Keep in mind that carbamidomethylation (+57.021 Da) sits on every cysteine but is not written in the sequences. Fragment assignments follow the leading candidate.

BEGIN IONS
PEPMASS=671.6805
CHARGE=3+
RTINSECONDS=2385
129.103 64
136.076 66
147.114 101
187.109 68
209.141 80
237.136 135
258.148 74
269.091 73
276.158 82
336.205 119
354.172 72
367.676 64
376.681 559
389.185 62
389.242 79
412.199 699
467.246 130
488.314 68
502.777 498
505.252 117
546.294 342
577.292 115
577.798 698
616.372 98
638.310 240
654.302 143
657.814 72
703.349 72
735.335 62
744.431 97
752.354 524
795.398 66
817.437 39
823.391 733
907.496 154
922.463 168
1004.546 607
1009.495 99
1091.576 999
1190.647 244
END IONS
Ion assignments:
ion	m/z
y1 +K	147.114
y2 +E	276.158
y3 +I	389.242
y4 +V	488.314
y5 +Q	616.372
y6 +Q	744.431
y7 +Y	907.496
y8 +P	1004.546
y8++	502.777
y9 +S	1091.576
y9++	546.294
y10 +V	1190.647
b2 +HV	237.136
b3 +V	336.205
b4 +M	467.246
b6 +GN	638.310
b7 +N	752.354
b7++	376.681
b8 +A	823.391
b8++	412.199
b9 +V	922.463
b10 +S	1009.495
b10++	505.252
y1-H2O	129.103
y2-H2O	258.148
b7-NH3	735.335
b7-H2O++	367.676
a2	209.141
a8	795.398
int. VS	187.109
int. PYQ	389.185
imm(Y)	136.076
Best match: HVVMGNNAVSPYQQVIEK
Est. probability: 0.99
Lower-ranked matches: -
Modifications: none; Molecular formula: C88H141N25O27S; Calculated mass: 2012.0149 Da; Precursor error: +2.3 ppm; Bonds covered: 15 of 17; Protein match: Eukaryotic translation initiation factor 3 subunit E (EIF3E, P60228); Observed mass: 2012.020 Da; Residues whose order the peaks leave open: H1-V2, G5-N6

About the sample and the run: The analysed material came from Homo sapiens. The peptide ions were fragmented by HCD.